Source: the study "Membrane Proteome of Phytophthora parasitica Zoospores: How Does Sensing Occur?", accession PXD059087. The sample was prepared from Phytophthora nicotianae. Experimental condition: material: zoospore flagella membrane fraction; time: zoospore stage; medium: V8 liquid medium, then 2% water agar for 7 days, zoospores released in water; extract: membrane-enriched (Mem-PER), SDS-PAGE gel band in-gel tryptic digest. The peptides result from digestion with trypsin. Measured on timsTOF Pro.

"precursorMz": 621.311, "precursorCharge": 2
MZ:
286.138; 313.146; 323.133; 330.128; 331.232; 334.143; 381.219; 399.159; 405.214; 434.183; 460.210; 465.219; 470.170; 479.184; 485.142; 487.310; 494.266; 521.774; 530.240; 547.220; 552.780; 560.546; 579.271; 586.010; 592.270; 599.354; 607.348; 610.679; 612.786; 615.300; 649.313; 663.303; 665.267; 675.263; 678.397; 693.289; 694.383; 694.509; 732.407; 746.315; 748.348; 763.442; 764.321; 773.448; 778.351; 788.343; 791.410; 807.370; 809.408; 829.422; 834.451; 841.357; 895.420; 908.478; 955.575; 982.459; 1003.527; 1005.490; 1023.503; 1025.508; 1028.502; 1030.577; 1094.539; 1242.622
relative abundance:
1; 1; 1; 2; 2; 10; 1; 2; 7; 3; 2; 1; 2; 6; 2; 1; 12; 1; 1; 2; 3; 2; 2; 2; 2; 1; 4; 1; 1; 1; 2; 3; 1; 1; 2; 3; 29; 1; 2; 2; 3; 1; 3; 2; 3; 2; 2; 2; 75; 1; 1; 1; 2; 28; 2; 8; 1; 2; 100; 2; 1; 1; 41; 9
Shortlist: {"FADVDSIM(+31.99)IAK": 0.90}
Chemical formula: C54H88N12O19S; Monoisotopic mass: 1240.6009 Da; Backbone bonds with an ion: 8 of 10; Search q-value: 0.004; Measured neutral mass: 1240.607 Da; Order taken from the database: I9-K11
Assignments: 286.138 internal ADV | 330.128 internal DVD | 331.232 y3 | 334.143 b3 | 405.214 y7^2+ | 479.184 internal DSIM(+31.99) | 494.266 y4 | 607.348 y5 | 612.786 precursor-17^2+ | 694.383 y6 | 748.348 b7 | 791.410 y7-18 | 809.408 y7 | 908.478 y8 | 1005.490 y9-18 | 1023.503 y9 | 1094.539 y10